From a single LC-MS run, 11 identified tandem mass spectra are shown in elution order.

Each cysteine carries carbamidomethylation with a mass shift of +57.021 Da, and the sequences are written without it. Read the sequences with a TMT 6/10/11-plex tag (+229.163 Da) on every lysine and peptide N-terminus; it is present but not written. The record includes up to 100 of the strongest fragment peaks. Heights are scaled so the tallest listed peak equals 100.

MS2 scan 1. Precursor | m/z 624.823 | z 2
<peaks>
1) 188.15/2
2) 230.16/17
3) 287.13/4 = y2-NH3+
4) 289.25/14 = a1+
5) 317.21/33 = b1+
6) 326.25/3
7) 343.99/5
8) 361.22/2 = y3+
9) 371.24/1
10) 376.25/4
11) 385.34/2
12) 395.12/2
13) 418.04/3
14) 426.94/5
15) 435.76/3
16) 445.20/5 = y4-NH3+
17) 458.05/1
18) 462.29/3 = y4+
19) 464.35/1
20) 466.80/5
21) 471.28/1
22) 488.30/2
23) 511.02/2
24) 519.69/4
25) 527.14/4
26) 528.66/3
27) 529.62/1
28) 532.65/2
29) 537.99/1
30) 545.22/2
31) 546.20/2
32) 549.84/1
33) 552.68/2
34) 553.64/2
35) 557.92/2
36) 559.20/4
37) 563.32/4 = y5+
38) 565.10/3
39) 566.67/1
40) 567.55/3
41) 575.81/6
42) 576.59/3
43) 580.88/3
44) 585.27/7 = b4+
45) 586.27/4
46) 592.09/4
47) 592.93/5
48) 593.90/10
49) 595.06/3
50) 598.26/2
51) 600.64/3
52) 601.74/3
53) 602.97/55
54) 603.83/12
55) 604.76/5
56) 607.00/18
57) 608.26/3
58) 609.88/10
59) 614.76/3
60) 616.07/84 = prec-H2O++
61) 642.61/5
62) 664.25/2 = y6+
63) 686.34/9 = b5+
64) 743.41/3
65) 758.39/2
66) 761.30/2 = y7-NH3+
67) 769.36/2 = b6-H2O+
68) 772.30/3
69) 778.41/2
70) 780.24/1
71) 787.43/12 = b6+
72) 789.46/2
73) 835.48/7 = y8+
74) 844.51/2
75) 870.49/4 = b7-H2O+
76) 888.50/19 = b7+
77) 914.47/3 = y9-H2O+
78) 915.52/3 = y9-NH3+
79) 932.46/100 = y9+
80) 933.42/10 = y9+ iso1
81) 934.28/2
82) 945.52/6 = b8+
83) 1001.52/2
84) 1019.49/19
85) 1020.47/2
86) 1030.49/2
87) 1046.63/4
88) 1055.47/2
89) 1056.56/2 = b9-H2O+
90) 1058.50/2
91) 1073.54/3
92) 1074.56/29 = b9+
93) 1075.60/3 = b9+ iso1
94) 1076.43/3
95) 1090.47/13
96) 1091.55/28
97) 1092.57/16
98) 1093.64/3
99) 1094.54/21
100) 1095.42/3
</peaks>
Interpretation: SPGNTTTGER - near certain
Bond coverage: 8 of 9; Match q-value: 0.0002

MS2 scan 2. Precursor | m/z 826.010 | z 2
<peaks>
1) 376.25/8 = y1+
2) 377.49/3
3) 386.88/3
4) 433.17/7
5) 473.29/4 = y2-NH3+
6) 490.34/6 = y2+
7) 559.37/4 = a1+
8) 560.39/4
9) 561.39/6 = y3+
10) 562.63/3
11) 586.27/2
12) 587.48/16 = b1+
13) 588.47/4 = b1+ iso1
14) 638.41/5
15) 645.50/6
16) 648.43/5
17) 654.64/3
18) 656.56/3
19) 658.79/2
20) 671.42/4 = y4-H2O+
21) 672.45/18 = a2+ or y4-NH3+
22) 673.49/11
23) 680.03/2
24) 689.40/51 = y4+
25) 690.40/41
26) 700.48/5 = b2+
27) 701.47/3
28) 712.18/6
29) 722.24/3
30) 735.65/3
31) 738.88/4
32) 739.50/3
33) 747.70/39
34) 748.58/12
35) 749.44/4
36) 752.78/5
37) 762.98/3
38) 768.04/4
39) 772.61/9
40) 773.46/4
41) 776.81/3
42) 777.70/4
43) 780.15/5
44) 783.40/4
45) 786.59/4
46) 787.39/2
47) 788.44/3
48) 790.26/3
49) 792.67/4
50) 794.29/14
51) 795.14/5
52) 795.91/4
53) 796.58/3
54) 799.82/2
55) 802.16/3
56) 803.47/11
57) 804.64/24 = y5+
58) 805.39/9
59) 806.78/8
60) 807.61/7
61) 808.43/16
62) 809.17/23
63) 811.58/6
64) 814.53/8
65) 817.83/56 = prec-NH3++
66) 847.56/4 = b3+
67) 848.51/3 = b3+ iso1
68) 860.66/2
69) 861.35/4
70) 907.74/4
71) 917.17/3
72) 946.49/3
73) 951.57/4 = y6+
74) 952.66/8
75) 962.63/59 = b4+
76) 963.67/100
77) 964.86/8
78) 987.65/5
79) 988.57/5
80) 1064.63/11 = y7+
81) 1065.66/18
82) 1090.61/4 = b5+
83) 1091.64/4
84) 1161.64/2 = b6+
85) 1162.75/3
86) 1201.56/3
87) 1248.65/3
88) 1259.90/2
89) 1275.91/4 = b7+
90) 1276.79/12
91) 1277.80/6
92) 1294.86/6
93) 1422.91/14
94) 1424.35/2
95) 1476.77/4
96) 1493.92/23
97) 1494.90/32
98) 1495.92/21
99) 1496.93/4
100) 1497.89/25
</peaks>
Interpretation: KLFDQANK - near certain
Bond coverage: 7 of 7; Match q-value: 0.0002

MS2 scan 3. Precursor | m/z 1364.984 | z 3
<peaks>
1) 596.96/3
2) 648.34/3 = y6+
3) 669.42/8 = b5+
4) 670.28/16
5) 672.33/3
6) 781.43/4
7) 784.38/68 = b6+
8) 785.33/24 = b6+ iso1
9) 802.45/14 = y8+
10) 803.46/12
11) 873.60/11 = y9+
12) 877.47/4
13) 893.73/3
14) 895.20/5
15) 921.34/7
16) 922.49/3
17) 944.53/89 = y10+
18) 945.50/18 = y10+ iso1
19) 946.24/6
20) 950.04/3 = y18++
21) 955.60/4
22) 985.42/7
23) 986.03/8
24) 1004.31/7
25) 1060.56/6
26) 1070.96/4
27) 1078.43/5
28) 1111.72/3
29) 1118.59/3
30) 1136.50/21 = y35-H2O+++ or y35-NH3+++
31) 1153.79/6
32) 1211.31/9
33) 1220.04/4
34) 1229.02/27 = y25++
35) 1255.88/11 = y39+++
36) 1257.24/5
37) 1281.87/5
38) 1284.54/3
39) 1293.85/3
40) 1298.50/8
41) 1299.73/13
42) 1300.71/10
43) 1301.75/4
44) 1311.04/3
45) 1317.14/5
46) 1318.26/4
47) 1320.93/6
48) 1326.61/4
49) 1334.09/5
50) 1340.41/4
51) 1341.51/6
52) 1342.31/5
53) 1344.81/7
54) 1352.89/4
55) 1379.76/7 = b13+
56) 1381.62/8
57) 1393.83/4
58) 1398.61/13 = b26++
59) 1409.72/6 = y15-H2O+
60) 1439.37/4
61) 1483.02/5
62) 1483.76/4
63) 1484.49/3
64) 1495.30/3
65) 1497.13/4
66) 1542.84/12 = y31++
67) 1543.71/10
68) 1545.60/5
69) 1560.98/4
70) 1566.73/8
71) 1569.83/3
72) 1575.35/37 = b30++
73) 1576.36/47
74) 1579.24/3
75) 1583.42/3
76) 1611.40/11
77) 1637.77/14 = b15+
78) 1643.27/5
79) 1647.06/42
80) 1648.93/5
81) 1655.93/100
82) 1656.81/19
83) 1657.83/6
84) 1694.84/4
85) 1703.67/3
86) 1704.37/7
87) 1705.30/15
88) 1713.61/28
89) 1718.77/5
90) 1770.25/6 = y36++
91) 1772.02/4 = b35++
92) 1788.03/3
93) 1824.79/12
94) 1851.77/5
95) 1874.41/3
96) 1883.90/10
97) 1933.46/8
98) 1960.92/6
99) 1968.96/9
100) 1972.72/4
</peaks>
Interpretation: VGPADDGPAPSGEEEGEGGGEAGGKEPAADAAPGPSAAFR - very likely
Bond coverage: 14 of 39; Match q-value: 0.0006

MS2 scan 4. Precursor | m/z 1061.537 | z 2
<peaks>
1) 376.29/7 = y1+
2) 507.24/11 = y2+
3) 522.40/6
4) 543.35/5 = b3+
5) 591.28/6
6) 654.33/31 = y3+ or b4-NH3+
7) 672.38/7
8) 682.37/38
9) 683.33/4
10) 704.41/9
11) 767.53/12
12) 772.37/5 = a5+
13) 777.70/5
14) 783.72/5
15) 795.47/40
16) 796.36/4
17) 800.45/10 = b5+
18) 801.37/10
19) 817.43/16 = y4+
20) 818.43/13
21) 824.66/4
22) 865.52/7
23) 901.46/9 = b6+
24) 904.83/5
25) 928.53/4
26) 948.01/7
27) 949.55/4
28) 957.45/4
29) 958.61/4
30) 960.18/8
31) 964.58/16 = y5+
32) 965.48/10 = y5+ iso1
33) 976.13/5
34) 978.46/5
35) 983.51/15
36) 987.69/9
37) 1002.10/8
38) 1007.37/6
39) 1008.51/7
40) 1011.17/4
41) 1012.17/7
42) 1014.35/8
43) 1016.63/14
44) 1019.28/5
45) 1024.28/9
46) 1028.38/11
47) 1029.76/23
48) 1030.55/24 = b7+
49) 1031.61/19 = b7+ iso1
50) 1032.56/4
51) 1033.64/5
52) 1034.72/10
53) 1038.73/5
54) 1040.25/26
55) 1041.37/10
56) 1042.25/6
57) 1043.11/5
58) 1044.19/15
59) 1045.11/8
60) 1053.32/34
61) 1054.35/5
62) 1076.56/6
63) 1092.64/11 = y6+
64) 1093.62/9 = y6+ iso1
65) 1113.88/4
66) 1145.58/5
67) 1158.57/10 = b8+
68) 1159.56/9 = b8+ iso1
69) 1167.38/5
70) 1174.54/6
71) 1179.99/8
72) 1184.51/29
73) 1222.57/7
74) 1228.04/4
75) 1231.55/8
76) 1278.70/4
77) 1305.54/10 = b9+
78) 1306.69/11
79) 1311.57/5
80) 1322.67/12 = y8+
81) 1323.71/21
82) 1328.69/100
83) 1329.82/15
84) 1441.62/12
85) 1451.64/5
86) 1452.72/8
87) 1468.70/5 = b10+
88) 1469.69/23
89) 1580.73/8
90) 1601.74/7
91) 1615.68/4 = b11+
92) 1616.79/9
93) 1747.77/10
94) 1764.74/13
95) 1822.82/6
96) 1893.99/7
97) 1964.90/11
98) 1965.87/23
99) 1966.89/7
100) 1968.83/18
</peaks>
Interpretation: ANQQETEQFYFMK - near certain
Bond coverage: 9 of 12; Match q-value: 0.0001

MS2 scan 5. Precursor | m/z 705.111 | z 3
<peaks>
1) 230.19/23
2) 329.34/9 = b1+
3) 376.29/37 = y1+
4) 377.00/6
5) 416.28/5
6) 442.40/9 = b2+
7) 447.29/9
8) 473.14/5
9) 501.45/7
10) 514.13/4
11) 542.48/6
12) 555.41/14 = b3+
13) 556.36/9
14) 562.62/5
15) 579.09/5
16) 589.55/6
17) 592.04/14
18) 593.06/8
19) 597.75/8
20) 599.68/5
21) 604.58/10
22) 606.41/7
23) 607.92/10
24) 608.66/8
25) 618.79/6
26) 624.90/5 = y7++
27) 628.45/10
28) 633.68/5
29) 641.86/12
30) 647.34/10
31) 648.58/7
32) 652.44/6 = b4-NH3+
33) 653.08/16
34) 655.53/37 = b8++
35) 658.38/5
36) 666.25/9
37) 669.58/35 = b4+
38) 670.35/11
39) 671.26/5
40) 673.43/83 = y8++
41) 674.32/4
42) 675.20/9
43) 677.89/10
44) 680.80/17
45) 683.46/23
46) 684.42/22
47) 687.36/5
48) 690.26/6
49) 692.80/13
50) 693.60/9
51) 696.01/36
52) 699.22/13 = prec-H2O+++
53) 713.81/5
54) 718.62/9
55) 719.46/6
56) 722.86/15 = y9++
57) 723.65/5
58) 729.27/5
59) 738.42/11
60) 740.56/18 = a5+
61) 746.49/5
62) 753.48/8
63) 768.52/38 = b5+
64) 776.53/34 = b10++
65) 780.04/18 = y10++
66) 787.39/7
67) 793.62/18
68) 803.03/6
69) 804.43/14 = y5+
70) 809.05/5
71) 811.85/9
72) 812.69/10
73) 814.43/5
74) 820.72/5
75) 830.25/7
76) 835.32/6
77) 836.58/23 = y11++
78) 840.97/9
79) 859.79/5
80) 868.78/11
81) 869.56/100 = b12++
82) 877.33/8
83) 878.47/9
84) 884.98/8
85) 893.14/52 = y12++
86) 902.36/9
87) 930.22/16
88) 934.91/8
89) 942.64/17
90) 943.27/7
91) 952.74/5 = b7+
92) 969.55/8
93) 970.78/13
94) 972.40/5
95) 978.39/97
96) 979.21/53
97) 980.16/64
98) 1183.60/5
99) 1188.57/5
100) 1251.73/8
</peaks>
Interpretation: VILNVPSKLEADK - near certain
Bond coverage: 10 of 12; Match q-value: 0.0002

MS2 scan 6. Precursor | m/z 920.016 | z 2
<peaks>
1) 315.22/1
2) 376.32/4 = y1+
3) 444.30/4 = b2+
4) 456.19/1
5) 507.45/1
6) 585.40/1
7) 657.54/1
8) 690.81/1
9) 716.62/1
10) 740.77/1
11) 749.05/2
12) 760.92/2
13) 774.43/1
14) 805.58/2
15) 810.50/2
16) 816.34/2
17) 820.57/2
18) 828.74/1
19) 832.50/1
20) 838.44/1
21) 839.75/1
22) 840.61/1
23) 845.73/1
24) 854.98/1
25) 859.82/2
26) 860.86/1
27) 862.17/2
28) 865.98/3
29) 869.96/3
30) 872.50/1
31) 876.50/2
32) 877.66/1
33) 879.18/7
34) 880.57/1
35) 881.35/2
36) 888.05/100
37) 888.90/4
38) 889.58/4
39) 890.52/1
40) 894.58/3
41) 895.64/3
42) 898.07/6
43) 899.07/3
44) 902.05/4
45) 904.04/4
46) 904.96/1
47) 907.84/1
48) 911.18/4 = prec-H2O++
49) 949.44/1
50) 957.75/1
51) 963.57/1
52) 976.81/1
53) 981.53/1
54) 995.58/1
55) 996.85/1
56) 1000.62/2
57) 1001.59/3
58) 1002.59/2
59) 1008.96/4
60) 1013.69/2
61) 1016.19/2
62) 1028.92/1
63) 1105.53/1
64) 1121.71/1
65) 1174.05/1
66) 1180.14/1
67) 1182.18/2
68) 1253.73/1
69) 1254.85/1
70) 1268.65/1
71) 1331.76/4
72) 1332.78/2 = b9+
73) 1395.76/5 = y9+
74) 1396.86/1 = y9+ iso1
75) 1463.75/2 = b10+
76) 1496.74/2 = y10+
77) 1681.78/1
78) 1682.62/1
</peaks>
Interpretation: LTPQM[+15.9949]FQQLMK - very likely
Bond coverage: 4 of 10; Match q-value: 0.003

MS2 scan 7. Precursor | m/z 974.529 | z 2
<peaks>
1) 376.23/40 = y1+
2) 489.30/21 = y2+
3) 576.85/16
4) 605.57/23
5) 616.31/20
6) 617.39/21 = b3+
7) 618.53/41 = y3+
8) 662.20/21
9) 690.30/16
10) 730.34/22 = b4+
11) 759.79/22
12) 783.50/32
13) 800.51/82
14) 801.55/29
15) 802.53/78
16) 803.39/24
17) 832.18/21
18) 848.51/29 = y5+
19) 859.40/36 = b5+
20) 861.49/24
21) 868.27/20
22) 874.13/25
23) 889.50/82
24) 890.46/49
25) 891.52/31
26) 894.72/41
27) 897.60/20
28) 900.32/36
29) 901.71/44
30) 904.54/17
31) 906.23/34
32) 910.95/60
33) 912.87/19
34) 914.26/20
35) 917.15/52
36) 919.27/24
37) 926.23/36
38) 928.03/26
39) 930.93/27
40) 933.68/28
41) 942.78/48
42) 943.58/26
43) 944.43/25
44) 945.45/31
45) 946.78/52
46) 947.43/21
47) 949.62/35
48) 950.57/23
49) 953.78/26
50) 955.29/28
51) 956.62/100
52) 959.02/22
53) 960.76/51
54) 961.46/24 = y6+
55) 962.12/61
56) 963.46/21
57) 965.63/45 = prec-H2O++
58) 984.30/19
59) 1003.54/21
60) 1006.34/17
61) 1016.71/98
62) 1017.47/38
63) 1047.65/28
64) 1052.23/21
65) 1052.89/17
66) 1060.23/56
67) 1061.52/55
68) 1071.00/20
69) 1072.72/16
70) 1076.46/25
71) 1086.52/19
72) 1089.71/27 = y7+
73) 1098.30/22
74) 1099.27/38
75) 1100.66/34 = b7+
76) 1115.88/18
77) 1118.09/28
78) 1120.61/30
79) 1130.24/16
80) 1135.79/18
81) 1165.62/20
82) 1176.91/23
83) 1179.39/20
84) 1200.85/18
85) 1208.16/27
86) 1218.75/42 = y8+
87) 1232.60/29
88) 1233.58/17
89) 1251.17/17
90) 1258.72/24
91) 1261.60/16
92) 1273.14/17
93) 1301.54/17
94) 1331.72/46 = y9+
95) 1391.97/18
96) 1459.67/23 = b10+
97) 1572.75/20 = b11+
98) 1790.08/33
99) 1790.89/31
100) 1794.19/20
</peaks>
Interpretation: EEEIEQLTEELK - very likely
Bond coverage: 8 of 11; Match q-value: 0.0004

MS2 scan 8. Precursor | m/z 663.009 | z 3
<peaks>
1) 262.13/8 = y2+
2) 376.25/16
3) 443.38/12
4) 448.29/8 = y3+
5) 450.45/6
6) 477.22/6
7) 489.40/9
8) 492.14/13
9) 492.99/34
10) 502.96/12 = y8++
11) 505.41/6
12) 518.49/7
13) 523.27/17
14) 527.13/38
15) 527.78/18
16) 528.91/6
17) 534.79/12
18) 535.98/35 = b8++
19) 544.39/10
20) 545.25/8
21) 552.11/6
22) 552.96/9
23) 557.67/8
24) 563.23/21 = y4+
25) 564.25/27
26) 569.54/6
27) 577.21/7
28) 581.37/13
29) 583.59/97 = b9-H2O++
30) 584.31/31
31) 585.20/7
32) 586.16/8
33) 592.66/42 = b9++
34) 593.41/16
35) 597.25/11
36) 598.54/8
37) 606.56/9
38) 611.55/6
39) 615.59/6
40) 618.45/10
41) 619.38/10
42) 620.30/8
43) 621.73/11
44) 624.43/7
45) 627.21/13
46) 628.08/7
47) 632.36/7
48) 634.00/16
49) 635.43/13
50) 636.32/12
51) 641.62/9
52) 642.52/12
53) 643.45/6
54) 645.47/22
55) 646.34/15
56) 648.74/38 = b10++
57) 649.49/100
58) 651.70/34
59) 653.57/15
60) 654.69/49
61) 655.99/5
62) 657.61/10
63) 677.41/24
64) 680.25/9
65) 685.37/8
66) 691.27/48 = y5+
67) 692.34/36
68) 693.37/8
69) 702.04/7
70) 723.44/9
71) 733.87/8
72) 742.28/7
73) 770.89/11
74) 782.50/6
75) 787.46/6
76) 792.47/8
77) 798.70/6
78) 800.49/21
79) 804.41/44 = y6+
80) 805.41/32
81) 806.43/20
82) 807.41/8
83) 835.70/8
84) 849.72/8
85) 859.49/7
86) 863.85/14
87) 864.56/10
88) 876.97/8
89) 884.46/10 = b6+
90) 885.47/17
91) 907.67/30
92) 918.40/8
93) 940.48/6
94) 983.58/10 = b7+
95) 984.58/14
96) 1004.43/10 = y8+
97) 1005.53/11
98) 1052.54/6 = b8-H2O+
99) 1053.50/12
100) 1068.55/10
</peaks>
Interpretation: MEEPPAVSLLQDWSR - very likely
Bond coverage: 8 of 14; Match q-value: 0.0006

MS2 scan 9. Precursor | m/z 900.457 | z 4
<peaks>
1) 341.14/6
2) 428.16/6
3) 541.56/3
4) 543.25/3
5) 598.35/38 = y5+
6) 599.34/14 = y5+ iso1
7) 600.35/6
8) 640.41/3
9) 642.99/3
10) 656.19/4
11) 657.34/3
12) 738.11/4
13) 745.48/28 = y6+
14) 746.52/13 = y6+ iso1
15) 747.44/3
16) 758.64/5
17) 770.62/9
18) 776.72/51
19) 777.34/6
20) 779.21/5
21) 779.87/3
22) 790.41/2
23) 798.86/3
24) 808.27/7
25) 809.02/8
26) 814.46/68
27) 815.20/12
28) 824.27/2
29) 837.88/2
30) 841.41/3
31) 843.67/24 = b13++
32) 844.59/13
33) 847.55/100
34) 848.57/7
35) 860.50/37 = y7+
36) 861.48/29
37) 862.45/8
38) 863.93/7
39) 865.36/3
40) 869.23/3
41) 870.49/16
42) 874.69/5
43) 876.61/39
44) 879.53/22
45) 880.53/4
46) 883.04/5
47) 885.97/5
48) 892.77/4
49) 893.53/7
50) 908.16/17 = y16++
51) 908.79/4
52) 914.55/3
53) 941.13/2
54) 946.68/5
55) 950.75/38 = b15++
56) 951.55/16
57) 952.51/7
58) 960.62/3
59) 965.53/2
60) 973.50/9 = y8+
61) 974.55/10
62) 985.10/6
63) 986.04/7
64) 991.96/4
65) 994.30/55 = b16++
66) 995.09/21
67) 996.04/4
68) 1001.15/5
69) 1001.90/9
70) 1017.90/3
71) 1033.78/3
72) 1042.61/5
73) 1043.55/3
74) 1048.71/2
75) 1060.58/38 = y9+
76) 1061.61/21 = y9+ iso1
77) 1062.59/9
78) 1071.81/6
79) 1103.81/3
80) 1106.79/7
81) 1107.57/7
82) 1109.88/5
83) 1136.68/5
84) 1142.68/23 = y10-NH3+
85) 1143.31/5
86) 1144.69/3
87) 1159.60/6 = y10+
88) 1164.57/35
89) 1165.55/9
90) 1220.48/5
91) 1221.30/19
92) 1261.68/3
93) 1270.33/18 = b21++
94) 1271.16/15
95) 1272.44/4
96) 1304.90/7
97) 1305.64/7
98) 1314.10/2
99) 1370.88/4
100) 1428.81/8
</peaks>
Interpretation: LGEGQFGEVHLCEVDSPQDLVSLDFPLNVR - near certain
Bond coverage: 10 of 29; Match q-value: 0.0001

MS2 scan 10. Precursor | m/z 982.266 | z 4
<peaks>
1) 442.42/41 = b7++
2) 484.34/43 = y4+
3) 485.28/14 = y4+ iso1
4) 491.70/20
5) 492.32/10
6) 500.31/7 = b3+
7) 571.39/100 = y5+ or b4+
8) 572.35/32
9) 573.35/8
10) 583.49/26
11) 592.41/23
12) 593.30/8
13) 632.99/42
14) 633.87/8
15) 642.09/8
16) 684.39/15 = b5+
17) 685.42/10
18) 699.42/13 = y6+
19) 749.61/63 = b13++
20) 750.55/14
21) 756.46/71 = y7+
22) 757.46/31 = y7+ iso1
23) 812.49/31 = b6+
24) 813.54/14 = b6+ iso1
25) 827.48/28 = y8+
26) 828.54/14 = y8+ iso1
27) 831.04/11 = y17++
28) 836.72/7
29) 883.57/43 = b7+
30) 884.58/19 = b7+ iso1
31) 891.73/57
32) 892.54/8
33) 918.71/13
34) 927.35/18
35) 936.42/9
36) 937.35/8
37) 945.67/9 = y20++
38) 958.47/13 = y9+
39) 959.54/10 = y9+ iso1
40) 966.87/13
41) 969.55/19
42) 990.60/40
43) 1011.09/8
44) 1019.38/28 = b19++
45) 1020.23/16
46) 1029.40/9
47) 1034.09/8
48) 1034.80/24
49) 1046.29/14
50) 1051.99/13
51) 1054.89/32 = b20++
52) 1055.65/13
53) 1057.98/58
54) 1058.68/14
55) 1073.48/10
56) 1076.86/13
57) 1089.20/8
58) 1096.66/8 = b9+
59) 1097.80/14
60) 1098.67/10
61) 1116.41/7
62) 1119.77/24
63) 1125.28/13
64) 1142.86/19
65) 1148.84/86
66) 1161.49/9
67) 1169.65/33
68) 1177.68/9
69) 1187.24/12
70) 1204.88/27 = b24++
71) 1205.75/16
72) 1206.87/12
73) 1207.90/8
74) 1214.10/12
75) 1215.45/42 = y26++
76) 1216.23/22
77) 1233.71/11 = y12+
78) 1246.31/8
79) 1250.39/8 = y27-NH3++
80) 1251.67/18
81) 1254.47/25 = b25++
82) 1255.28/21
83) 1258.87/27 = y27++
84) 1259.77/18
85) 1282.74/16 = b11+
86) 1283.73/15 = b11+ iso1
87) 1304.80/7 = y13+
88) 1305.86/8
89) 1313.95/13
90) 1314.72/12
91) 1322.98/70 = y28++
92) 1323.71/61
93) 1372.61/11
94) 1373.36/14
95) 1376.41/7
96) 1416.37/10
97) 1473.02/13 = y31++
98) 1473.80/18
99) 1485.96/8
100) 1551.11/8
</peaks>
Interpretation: AQAALQAVNSVQSGNLALAASAAAVDAGM[+15.9949]AMAGQSPVLR - very likely
Bond coverage: 21 of 38; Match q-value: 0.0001

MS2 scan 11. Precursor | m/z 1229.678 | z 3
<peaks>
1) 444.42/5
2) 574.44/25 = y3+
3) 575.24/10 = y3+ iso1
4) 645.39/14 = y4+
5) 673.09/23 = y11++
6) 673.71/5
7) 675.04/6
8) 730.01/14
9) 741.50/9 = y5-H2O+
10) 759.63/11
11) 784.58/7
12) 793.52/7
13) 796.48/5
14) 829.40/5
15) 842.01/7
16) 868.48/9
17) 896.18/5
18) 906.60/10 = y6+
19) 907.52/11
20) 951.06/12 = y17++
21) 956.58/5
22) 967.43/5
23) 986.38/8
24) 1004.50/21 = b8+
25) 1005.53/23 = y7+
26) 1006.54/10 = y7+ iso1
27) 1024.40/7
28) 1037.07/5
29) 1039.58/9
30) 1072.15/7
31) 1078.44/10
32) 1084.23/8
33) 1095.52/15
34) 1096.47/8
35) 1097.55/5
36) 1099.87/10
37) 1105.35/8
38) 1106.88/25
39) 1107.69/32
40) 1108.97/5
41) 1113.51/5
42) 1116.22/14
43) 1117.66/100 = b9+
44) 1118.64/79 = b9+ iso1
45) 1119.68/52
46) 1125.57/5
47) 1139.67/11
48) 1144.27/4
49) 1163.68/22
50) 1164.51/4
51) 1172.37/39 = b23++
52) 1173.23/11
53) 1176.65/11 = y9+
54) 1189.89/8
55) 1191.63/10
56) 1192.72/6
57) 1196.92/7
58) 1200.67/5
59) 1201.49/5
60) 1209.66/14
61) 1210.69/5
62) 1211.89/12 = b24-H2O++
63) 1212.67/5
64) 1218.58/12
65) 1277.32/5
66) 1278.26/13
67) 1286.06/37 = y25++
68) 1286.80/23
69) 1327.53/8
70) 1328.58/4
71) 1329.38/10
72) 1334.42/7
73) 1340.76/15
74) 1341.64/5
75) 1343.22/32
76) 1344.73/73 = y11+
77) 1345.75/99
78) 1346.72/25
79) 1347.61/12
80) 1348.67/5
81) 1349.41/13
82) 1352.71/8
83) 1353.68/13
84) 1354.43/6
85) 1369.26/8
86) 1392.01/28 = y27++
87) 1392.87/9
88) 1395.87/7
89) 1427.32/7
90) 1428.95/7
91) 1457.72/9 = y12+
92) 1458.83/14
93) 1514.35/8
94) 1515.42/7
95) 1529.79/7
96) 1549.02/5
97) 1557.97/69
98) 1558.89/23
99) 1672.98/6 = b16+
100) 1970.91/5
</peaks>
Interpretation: DVGFGSLVIPGGSVASNLATSALPAGNVFNAPTK - near certain
Bond coverage: 12 of 33; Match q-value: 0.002

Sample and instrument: The sample analysed here came from Homo sapiens. Sample conditions: fraction: 5. Proteins were cut into peptides with trypsin. Setup: Orbitrap Fusion Lumos, CID. Fragments were measured at unit resolution, so match them within 0.5 m/z.